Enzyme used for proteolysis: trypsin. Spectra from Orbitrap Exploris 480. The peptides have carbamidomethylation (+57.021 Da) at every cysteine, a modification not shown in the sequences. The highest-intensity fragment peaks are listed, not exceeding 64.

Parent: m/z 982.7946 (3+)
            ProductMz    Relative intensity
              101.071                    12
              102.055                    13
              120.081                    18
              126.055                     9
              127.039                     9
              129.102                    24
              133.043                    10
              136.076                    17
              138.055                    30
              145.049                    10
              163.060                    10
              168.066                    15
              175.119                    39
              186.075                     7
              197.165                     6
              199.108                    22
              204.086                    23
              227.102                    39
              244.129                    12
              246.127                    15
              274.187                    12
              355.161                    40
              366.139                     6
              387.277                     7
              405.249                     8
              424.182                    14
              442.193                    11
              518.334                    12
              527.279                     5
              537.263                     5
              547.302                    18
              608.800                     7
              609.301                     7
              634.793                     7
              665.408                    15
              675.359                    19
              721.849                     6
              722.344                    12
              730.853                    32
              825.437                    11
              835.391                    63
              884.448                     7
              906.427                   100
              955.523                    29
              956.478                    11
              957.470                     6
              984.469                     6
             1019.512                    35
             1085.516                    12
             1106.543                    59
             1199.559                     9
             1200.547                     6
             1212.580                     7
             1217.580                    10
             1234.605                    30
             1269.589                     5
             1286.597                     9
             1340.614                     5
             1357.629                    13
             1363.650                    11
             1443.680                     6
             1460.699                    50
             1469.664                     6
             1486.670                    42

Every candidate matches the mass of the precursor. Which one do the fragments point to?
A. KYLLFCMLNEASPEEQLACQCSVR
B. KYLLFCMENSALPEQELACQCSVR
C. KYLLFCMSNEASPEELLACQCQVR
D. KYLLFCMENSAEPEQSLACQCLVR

D
Counting the matched b and y ions gives 7 for A, 11 for B, 9 for C and 23 for D.

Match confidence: firm, 99%
Ions assigned:
175.119 y1
274.187 y2
547.302 y4
675.359 y5
835.391 y6
906.427 y7
1019.512 y8
1106.543 y9
1234.605 y10
1363.650 y11
1460.699 y12
730.853 y12(2+)
405.249 b3
518.334 b4
665.408 b5
825.437 b6
956.478 b7
1085.516 b8
1199.559 b9
1286.597 b10
1357.629 b11
1486.670 b12
1200.547 b20(2+)
1217.580 y10-NH3
608.800 y10-H2O(2+)
1443.680 y12-NH3
721.849 y12-H2O(2+)
722.344 y12-NH3(2+)
634.793 b10-H2O(2+)
199.108 internal EP-CO
227.102 internal EP
355.161 internal PEQ
442.193 internal PEQS
101.071 imm(Q)
102.055 imm(E)
120.081 imm(F)
133.043 imm(C(cam))
136.076 imm(Y)
609.301 y10-H2O(2+) isotope